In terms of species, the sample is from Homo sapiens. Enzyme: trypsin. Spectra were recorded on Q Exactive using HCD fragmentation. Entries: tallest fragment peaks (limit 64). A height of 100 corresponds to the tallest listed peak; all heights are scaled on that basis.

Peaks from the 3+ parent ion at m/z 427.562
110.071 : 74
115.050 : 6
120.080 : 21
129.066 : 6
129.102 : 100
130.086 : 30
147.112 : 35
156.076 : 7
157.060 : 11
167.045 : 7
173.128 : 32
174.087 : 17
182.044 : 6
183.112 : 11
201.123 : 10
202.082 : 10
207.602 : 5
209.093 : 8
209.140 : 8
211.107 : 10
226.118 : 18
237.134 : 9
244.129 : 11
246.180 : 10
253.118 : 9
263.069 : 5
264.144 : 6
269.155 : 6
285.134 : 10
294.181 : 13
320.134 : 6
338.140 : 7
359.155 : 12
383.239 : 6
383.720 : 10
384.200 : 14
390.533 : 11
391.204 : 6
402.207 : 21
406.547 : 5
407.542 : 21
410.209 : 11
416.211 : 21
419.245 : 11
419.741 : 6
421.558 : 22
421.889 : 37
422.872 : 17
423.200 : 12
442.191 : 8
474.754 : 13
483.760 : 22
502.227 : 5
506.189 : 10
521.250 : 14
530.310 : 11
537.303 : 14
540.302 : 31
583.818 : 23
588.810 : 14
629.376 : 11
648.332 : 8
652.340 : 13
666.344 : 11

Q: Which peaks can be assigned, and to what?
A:
  147.112 y1
  246.180 y2
  383.239 y3
  530.310 y4
  629.376 y5
  383.720 y6^2
  483.760 y8^2
  540.302 y9^2
  583.818 y10^2
  202.082 b2
  129.102 y1-18
  130.086 y1-17
  474.754 y8-18^2
  174.087 a2
  421.558 precursor-18^3
  421.889 precursor-17^3
  173.128 internal-SL-28
  183.112 internal-SL-18
  201.123 internal-SL
  209.140 internal-HV-28
  237.134 internal-HV
  285.134 internal-FH
  384.200 internal-HVF
  110.071 Imm-H
  120.080 Imm-F

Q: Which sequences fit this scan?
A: NSLEAHVFHVK, secure